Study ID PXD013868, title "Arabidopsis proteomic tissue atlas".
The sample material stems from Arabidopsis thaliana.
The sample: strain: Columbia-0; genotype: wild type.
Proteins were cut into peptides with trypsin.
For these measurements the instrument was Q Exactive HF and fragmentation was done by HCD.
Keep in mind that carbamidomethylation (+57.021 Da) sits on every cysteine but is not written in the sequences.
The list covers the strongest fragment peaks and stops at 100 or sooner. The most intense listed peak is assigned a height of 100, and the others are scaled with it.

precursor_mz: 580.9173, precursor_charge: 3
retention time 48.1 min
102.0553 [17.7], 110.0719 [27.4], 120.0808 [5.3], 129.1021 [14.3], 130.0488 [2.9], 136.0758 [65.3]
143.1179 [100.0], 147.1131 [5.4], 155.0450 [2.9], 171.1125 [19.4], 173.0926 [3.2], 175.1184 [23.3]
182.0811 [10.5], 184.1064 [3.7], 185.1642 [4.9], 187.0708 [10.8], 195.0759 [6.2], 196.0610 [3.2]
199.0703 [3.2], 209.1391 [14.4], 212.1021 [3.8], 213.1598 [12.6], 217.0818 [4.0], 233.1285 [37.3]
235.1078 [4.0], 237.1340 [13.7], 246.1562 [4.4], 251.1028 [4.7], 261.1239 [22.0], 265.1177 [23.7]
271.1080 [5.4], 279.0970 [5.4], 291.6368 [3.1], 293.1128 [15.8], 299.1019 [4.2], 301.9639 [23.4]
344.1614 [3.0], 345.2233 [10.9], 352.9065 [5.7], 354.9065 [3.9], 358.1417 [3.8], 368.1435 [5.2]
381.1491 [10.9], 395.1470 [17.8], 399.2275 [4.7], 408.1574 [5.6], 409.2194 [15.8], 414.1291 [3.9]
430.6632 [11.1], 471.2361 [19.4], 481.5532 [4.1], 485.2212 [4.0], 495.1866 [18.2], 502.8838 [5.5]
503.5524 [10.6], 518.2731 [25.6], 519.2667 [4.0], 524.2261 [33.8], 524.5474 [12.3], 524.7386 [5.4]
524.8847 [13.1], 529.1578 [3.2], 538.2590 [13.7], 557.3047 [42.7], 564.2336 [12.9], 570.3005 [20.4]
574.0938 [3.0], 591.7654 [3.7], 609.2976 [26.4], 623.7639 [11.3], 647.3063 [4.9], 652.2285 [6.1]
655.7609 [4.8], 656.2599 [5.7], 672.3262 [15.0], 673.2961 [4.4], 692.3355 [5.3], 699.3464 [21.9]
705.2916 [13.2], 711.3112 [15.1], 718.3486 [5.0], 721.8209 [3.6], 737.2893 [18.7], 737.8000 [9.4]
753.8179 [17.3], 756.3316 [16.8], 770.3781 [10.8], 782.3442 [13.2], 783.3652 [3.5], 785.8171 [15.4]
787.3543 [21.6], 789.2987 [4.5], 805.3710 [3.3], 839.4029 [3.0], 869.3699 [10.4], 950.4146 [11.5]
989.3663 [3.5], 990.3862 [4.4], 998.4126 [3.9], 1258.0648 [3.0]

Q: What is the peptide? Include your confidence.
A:
#1 GLPYM(ox)EDHAEPYM(ox)R	0.99

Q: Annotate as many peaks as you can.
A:
imm E	102.06
imm H	110.07
imm Y	136.08
a2	143.12
b2	171.11
y1	175.12
y4^2+	291.64
int(PYM(ox))	408.16
y3	485.22
y4-CH4SO	518.27
y10-CH4SO^2+	623.76
int(PYM(ox)ED)	652.23
y10^2+	655.76
y10^2+ isotope	656.26
y11-CH4SO^2+	705.29
y5	711.31
y6-CH4SO	718.35
y11^2+	737.29
y12-CH4SO^2+	753.82
y6	782.34
y12^2+	785.82
Apparently also in the isolation window: NPYDDPDGLR (2+), giving b2 212.10, y3 345.22, y5 557.30, y6 672.33, y7 787.35, y8 950.41